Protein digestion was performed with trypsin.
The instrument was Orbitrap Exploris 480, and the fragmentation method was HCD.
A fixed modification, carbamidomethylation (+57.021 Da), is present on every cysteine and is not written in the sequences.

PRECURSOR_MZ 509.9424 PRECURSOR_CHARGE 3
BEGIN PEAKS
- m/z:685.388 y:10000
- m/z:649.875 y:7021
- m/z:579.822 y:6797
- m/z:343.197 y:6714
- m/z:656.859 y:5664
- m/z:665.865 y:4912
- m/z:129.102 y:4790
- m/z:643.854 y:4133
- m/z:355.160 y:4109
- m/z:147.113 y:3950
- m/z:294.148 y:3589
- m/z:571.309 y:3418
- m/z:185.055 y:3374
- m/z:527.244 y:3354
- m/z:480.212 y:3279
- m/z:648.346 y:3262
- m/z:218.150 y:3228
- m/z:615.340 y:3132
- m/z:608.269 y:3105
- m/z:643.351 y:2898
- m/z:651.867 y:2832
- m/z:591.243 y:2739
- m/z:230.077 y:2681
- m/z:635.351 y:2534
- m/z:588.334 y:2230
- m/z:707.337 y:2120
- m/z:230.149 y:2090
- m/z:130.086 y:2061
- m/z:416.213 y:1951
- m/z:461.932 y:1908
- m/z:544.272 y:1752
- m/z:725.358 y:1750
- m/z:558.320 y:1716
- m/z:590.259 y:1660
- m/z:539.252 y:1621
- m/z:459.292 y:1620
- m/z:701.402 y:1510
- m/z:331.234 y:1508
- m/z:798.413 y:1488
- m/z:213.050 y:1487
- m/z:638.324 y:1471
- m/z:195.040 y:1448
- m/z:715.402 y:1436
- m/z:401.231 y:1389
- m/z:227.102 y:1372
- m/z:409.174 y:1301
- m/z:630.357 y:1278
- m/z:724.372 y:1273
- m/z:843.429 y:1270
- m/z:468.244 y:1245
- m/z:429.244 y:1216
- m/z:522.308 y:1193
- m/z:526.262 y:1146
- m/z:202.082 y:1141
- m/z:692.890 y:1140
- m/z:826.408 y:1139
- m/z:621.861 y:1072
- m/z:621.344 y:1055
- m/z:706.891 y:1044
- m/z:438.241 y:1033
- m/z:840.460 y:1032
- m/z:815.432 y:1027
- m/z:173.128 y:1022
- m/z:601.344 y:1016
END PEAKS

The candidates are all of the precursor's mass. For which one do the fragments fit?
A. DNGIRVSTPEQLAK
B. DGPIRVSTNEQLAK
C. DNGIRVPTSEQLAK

DNGIRVSTPEQLAK, option A. Number of matched b and y ions: 12 for A, 7 for B and 9 for C.

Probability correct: 99%
Fragment matches: y1-H2O = 129.10, y1-NH3 = 130.09, y1 = 147.11, a2 = 202.08, b2-NH3 = 213.05, y2 = 218.15, b2 = 230.08, y4++ = 230.15, y3 = 331.23, y6++ = 343.20, internal-PEQ = 355.16, y4 = 459.29, internal-PEQL = 468.24, b10-H2O++ = 526.26, b5-NH3 = 539.25, y5-NH3 = 571.31, y5 = 588.33, b6-NH3 = 638.32, y12++ = 649.88, y6 = 685.39, y13++ = 706.89, b7-H2O = 724.37, b7-NH3 = 725.36, a8 = 815.43, b8-NH3 = 826.41, b8 = 843.43